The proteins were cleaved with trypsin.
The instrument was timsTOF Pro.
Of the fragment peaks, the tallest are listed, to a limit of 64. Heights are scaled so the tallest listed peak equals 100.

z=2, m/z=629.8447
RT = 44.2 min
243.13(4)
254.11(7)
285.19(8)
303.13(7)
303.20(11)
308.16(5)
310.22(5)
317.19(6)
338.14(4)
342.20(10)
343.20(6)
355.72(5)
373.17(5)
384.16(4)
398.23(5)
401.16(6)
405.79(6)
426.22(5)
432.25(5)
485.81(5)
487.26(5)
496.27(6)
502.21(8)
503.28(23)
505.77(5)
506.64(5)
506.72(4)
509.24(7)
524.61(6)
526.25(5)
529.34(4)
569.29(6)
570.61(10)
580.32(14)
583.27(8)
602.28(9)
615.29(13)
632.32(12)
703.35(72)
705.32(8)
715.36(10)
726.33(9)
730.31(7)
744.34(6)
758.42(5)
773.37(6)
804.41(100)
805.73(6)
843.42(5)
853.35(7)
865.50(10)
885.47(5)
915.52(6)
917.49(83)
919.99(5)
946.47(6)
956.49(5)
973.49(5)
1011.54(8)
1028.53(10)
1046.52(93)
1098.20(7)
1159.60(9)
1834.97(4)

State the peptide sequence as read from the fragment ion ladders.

Given a precursor m/z of 629.8447 and a charge of 2+, the neutral mass equals 1257.675 Da.

y ladder as read from the C-terminus, with water plus a proton (19.018) as the base:
y(n) 303.20: +284.18 = a gap that fits K + R (order open)
y(n) 432.25: +129.05 = E
y(n) 503.28: +71.03 = A
y(n) 632.32: +129.04 = E
y(n) 703.35: +71.03 = A
y(n) 804.41: +101.06 = T
y(n) 917.49: +113.08 = L/I
y(n) 1046.52: +129.03 = E
y(n) 1159.60: +113.08 = L/I
Spacing between the final y ion and MH+: 99.08 = V

b ions, from the N-terminus, starting at a proton (1.007):
b(n) 342.20: +341.19 = a gap, not read here
b(n) 956.49: +614.29 = a gap, not read here
From: last b ion; to: whole peptide (MH+ - H2O); difference: 284.18 = a gap that fits K + R (order open)

Result: VLELTAEAE(284.18 Da), incomplete where a mass is shown. Each L may be isoleucine.

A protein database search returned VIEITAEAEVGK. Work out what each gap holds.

VGK accounts for the 284.18 gap (calc. 284.185).
Calculated mass 1257.682 Da; observed 1257.675 Da.

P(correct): 99%
Explained peaks: int IE at 243.13, y3-H2O at 285.19, y3 at 303.20, b3 at 342.20, int TAEA at 373.17, y4 at 432.25, y5 at 503.28, y11²⁺ at 580.32, y6-NH3 at 615.29, y6 at 632.32, y7 at 703.35, y8 at 804.41, y9 at 917.49, b9 at 956.49, y10-H2O at 1028.53, y10 at 1046.52, y11 at 1159.60